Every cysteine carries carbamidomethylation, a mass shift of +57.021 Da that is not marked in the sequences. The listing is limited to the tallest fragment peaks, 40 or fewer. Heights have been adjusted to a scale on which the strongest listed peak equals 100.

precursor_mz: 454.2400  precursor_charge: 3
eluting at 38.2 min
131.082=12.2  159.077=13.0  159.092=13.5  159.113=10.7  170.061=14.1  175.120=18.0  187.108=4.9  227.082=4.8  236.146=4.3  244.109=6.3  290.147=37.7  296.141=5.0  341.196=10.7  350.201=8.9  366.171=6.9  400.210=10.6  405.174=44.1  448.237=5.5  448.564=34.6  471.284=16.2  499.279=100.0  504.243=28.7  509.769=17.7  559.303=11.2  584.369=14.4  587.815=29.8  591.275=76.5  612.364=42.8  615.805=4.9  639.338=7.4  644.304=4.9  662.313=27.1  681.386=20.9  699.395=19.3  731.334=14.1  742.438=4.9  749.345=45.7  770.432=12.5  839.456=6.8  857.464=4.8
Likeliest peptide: RWGVISASVDDR
Probability correct: 99%
Chemical formula: C58H93N19O19
Calculated mass: 1359.6895 Da
Precursor mass error: +6.4 ppm
Backbone bonds with an ion: 9 of 11
Organism: Homo sapiens
Residues the ladder does not order: R1-G3
Explained peaks: [(499.279, "b4"), (591.275, "y5"), (749.345, "y7"), (405.174, "y3"), (612.364, "b5"), (290.147, "y2"), (448.564, "prec-NH3(3+)"), (504.243, "y4"), (662.313, "y6"), (681.386, "b6-H2O"), (699.395, "b6"), (175.120, "y1"), (471.284, "a4"), (584.369, "a5"), (731.334, "y7-H2O"), (159.092, "W immonium"), (159.077, "int. SA"), (770.432, "b7"), (131.082, "int. SA-CO"), (341.196, "b6-H2O(2+)"), (159.113, "int. SV-CO"), (400.210, "b3"), (350.201, "b6(2+)"), (366.171, "y7-H2O(2+)"), (839.456, "b8-H2O"), (244.109, "y4-NH3(2+)"), (448.237, "prec-H2O(3+)"), (296.141, "y5(2+)"), (742.438, "a7"), (187.108, "int. SV"), (644.304, "y6-H2O"), (857.464, "b8")]

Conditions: Sample source (organism): Homo sapiens. Ion dissociation was performed by HCD.